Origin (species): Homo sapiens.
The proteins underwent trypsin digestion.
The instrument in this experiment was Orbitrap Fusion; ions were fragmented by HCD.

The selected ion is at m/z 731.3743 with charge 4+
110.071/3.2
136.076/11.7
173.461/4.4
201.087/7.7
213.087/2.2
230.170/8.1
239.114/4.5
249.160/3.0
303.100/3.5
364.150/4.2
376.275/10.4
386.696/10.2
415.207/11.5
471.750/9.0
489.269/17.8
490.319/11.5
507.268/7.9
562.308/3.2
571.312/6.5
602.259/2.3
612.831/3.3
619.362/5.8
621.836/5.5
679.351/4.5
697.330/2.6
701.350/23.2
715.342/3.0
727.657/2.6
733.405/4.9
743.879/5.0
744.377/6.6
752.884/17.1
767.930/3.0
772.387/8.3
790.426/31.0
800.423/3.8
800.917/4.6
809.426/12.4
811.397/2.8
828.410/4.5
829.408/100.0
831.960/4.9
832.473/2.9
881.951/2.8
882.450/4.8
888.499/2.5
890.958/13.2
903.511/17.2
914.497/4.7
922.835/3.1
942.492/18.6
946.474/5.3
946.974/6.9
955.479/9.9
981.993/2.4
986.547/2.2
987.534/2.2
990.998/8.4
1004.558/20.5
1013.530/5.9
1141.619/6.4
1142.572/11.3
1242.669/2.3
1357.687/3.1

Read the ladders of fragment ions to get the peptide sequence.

The precursor at m/z 731.3743, charge 4+, has a neutral mass of 2921.468 Da.

Reading the y ions from the C-terminus, with water plus a proton (19.018) as the start:
y1 376.275: +357.257 = K(+229.16)
y2 490.319: +114.044 = N
y3 619.362: +129.043 = E
y4 733.405: +114.043 = N
y5 790.426: +57.021 = G
y6 903.511: +113.085 = L/I
y7 1004.558: +101.047 = T
y8 1141.619: +137.061 = H
y9 1242.669: +101.050 = T
y10 1357.687: +115.018 = D
Subtract the last y ion from the whole peptide (MH+): 1564.79 = a gap, not read here

b ions in order from the N-terminus, measured from a proton (1.007):
b(n) 489.269: +488.262 = a gap (could be C(+57.02) + V, or M + Q, after taking off the terminal +229.16, in either order)
b(n) 701.350: +212.081 = a gap (could be D + P, in either order)
b(n) 772.387: +71.037 = A
b(n) 829.408: +57.021 = G
b(n) 942.492: +113.084 = L/I
b(n) 1013.530: +71.038 = A
b(n) 1142.572: +129.042 = E

Given the precursor mass, the b ion at 1142.572 and the y ion at 1357.687 break bonds that are 423.22 apart: a gap, not read here

Putting the steps together: [gap 488.262][gap 212.081]AGLAE[gap 423.22]DTHTLGNENK[+229.1629]. This is not a full sequence. Read L as L or I.

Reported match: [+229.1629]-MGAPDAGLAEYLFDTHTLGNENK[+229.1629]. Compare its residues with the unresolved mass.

488.262 = [+229.1629]-MGA (calculated 488.262)
212.081 = PD (calculated 212.080)
423.22 = YLF (calculated 423.216)
The peptide's calculated mass is 2921.464 Da.

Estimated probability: 0.99
Assignments: b7 829.41; y5 790.43; b5 701.35; y7 1004.56; b8 942.49; b3 489.27; y6 903.51; y11++ 752.88; y13++ 890.96; y12++ 809.43; Imm-Y 136.08; y2 490.32; b10 1142.57; y1 376.28; y14++ 955.48; y15++ 991.00; b6 772.39; intact tag 230.17; int(AE) 201.09; y14-NH3++ 946.97; y11-NH3++ 744.38; y8++ 571.31; y8 1141.62; b9 1013.53; y3 619.36; y9++ 621.84; y14-H2O++ 946.47; y11-H2O++ 743.88; y4 733.41; y13-NH3++ 882.45; a8 914.50; y12-NH3++ 800.92; int(TH) 239.11; y10++ 679.35; int(AEY) 364.15; y12-H2O++ 800.42; y9-H2O++ 612.83; y8-H2O++ 562.31; Imm-H 110.07; y10 1357.69; b7-H2O 811.40; y13-H2O++ 881.95; y15-H2O++ 981.99; y9 1242.67; int(PD) 213.09; y7-H2O 986.55; y7-NH3 987.53